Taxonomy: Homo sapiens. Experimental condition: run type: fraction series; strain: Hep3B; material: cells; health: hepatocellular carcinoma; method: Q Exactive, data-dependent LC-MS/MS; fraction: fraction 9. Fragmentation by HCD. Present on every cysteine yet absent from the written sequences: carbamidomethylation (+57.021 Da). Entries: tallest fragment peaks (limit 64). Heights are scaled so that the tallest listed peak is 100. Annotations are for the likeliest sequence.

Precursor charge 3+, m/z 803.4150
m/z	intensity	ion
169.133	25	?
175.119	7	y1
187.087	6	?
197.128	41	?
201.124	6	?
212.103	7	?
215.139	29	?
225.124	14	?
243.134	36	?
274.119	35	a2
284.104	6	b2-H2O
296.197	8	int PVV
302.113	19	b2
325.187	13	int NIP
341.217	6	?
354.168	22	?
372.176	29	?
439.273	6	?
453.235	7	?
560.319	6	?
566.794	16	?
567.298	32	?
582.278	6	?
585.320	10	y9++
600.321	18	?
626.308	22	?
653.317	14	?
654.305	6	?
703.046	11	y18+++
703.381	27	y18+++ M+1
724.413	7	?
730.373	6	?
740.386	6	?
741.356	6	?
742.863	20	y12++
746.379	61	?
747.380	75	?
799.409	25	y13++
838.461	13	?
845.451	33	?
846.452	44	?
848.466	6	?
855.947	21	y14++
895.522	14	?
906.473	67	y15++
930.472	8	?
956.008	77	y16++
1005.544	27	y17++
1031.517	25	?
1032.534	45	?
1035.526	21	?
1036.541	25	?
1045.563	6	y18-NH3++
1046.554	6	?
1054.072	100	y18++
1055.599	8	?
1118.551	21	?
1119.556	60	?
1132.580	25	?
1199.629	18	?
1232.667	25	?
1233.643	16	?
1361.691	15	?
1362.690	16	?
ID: DWPVVTLIAEDDRHYNIPVR (90%)
Molecular formula: C109H166N30O32 | Theoretical neutral mass: 2407.2284 Da | Mass error: -2.2 ppm | Share of listed intensity explained: 33% | Bond coverage: 9 of 19 | From protein: Ubiquitin thioesterase otulin (OTULIN, Q96BN8) | Observed mass: 2407.223 Da | Order not fixed by the main ion series: D1-W2, A9-D11, D12-V19